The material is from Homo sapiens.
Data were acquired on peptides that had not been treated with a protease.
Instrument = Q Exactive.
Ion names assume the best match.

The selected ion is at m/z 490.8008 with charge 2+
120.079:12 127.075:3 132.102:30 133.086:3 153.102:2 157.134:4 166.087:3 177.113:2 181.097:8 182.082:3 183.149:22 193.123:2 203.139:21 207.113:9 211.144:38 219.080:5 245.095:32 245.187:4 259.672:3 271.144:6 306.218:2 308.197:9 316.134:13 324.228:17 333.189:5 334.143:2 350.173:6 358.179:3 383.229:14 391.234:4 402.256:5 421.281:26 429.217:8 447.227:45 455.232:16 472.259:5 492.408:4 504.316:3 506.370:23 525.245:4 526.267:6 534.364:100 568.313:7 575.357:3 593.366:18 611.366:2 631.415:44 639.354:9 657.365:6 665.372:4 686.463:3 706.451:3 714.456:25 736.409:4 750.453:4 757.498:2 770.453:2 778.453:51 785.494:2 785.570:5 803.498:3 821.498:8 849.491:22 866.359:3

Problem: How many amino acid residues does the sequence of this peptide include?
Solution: Residue count: 9.

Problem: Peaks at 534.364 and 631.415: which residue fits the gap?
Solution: Gap 97.051: proline (P), residue mass 97.053.

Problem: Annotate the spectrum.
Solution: 132.102 -> y1; 203.139 -> y2; 350.173 -> y3; 447.227 -> y4; 657.365 -> y6; 770.453 -> y7; 211.144 -> b2; 324.228 -> b3; 421.281 -> b4; 534.364 -> b5; 631.415 -> b6; 778.453 -> b7; 849.491 -> b8; 383.229 -> y4-CH4SO; 429.217 -> y4-H2O; 593.366 -> y6-CH4SO; 706.451 -> y7-CH4SO; 803.498 -> y8-CH4SO; 306.218 -> b3-H2O; 714.456 -> b7-CH4SO; 785.494 -> b8-CH4SO; 183.149 -> a2; 506.370 -> a5; 750.453 -> a7; 821.498 -> a8; 219.080 -> internal M(ox)A; 245.095 -> internal PM(ox); 308.197 -> internal PLP; 316.134 -> internal PM(ox)A; 358.179 -> internal LPM(ox); 455.232 -> internal PLPM(ox); 526.267 -> internal PLPM(ox)A; 665.372 -> internal PLPLPM(ox)

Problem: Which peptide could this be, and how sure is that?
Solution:
* LPLPLPM(ox)AL, firm

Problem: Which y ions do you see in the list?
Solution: y1, y2, y3, y4, y6 and y7.

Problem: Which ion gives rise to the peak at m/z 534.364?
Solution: Peak m/z 534.364 -> b5: the first 5 residues (LPLPL), charge 1+.

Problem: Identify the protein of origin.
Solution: Angiomotin-like protein 1 (AMOTL1, Q8IY63), residues 407 to 415.